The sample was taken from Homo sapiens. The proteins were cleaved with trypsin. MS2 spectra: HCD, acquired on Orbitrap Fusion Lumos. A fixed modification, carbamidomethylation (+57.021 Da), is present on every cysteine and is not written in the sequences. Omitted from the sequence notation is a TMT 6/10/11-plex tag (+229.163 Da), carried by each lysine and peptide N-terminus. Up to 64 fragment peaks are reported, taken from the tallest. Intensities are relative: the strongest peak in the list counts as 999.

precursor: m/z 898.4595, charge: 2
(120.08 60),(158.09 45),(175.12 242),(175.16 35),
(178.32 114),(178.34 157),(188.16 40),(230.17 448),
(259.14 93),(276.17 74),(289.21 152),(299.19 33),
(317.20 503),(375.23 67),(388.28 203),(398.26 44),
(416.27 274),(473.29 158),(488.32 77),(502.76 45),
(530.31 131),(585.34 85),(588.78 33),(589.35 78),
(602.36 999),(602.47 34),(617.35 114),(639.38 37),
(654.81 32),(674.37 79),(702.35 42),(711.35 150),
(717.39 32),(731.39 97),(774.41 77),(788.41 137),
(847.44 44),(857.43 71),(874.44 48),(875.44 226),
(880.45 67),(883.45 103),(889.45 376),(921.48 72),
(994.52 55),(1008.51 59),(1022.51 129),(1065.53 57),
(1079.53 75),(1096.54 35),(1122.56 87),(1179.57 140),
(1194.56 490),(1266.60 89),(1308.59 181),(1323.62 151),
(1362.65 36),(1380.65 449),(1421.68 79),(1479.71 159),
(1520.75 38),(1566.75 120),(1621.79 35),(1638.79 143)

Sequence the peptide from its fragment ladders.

Precursor m/z = 898.4595, charge = 2+, neutral mass = 1794.904 Da.

y-ion ladder, read starting at the C-terminus, from H2O plus a proton (19.018):
y1 175.12: +156.10 = R
y2 276.17: +101.05 = T
y3 375.23: +99.06 = V
y4 488.32: +113.09 = L/I
y5 602.36: +114.04 = N
y6 717.39: +115.03 = D
y7 774.41: +57.02 = G
y8 921.48: +147.07 = F
y9 1008.51: +87.03 = S
y10 1065.53: +57.02 = G
y11 1122.56: +57.03 = G
y12 1179.57: +57.01 = G
y13 1266.60: +87.03 = S
y14 1323.62: +57.02 = G
y15 1380.65: +57.03 = G
y16 1479.71: +99.06 = V
Delta mass, final y ion to intact peptide (MH+): 316.20 = S with the terminal +229.16

We read the b series from the N-terminus, starting from a proton (1.007):
b1 317.20: +316.19 = S with the terminal +229.16
b2 416.27: +99.07 = V
b3 473.29: +57.02 = G
b4 530.31: +57.02 = G
b5 617.35: +87.04 = S
b6 674.37: +57.02 = G
b7 731.39: +57.02 = G
b8 788.41: +57.02 = G
b9 875.44: +87.03 = S
b10 1022.51: +147.07 = F
b11 1079.53: +57.02 = G
b12 1194.56: +115.03 = D
b13 1308.59: +114.03 = N
b14 1421.68: +113.09 = L/I
b15 1520.75: +99.07 = V
b16 1621.79: +101.04 = T
MH+ minus water minus the last b ion: 156.11 = R

The peptide in the match is SVGGSGGGSFGDNLVTR, at 1794.906 Da by calculation. Caveat: nothing in these steps tells L from I.

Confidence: 0.99
Matched peaks: y1 at 175.12, y2 at 276.17, y3 at 375.23, y4 at 488.32, y5 at 602.36, y6 at 717.39, y7 at 774.41, y8 at 921.48, y9 at 1008.51, y10 at 1065.53, y11 at 1122.56, y12 at 1179.57, y13 at 1266.60, y14 at 1323.62, y15 at 1380.65, y16 at 1479.71, b1 at 317.20, b2 at 416.27, b3 at 473.29, b4 at 530.31, b5 at 617.35, b6 at 674.37, b7 at 731.39, b8 at 788.41, b9 at 875.44, b10 at 1022.51, b11 at 1079.53, b12 at 1194.56, b13 at 1308.59, b14 at 1421.68, b15 at 1520.75, b16 at 1621.79, y1-NH3 at 158.09, y2-NH3 at 259.14, y5-NH3 at 585.34, y15-H2O at 1362.65, b2-H2O at 398.26, b9-H2O at 857.43, a1 at 289.21, a2 at 388.28, a5 at 589.35, a10 at 994.52, precursor-H2O++ at 889.45, imm F at 120.08, cleaved tag at 230.17